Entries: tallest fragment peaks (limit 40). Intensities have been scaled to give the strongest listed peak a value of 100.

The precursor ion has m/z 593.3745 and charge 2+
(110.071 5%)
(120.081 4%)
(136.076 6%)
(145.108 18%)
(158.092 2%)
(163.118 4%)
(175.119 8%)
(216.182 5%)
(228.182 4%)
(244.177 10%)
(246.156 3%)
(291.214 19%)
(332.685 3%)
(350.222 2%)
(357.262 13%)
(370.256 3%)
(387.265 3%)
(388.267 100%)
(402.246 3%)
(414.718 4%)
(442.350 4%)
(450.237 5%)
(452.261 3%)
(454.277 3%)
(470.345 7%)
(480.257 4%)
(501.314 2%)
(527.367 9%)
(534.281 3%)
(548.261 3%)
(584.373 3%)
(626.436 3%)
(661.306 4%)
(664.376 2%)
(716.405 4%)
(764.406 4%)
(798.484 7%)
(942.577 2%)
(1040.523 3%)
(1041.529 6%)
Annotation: y1 = 291.21, y2 = 388.27, y6 = 716.41, y8 = 942.58, b1 = 244.18, b2 = 357.26, b3 = 470.35, b4 = 527.37, b5 = 626.44, b7 = 798.48, y2-H2O = 370.26, a1 = 216.18, a3 = 442.35, prec-H2O++ = 584.37, intact tag = 145.11
Top hit: (itraq4)-VLLGVGDPK(itraq4)
Confidence: 99%
Modifications: an iTRAQ 4-plex tag on the N-terminus and an iTRAQ 4-plex tag on K9
Molecular formula: C49[13C]6H96N12[15N]2O14
Theoretical neutral mass: 1184.7372 Da
Error: -2.4 ppm
Intensity explained: 69%
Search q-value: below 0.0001
Source protein: Nucleolar protein 56 (Nop56, Q9D6Z1)
Protein positions: 91-99
Taxon: Mus musculus
Stretches of unproven order: G6-D7

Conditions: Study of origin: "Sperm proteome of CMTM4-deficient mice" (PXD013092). The sample is from Mus musculus. Cleaved with trypsin. The mass spectrometer used for acquisition was Q Exactive.